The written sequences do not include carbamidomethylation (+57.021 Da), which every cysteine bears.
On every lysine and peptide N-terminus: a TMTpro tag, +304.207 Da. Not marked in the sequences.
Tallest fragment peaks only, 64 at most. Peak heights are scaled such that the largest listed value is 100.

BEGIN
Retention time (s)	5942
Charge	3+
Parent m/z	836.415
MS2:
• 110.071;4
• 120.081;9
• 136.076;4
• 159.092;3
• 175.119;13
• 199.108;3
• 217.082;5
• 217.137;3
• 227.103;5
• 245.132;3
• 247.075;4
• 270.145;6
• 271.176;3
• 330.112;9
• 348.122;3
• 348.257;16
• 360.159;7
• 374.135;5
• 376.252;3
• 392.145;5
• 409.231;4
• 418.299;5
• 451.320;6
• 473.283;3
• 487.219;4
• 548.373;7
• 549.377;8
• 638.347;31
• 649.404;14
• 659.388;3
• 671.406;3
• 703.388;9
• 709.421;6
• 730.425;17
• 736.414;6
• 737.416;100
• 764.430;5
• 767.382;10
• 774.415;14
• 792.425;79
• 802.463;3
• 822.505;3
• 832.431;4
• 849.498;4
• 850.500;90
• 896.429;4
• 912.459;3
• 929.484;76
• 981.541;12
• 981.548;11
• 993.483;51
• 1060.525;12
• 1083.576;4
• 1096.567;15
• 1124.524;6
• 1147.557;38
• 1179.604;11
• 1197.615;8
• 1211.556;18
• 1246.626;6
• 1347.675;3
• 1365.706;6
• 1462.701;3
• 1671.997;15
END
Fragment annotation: 175.119 (y_1 +R), 473.283 (y_4 +ANL), 767.382 (y_6 +FM[Oxidation]), 896.429 (y_7 +E), 993.483 (y_8 +P), 1124.524 (y_9 +M), 1211.556 (y_10 +S), 376.252 (b_1 +A), 638.347 (b_3 +DF), 737.416 (b_4 +V), 850.500 (b_5 +L), 981.541 (b_6 +M), 1096.567 (b_7 +D), 1197.615 (b_8 +T), 271.176 (y_2-17), 703.388 (y_6-64), 832.431 (y_7-64), 929.484 (y_8-64), 1060.525 (y_9-64), 1147.557 (y_10-64), 1246.626 (y_11-64), 1347.675 (y_12-64), 1462.701 (y_13-64), 1179.604 (b_8-18), 1365.706 (b_10-18), 348.257 (a_1), 709.421 (a_4), 822.505 (a_5), 199.108 (int(PE-28)), 217.082 (int(DT)), 217.137 (int(LM-28)), 227.103 (int(PE)), 245.132 (int(LM)), 247.075 (int(MD)), 330.112 (int(MDT-18)), 348.122 (int(MDT)), 360.159 (int(LMD)), 120.081 (Imm-F)
Best match: ADFVLMDTVSMPEFM[Oxidation]ANLR
P(correct): 99%
Close rivals: n/a
Mods: oxidation on M15; Formula: C104[13C]7H176N24[15N]2O33S3; Calculated mass: 2506.2231 Da; Cleavages seen: 14 of 18; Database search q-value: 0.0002; Source protein: Unconventional myosin-Id (Myo1d, Q63357); Residues: 12-30; Organism: Rattus norvegicus; Stretches of unproven order: D2-F3, F14-M15, A16-L18

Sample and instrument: Origin (species): Rattus norvegicus. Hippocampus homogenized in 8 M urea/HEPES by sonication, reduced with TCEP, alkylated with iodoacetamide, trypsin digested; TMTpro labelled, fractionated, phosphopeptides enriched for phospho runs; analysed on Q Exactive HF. Recorded for this sample: material: hippocampus; time: aged (70 weeks old at start); tmt mix: ethanol gavage and water gavage rats; fraction: 7. For digestion, trypsin was used. Acquired on Q Exactive HF.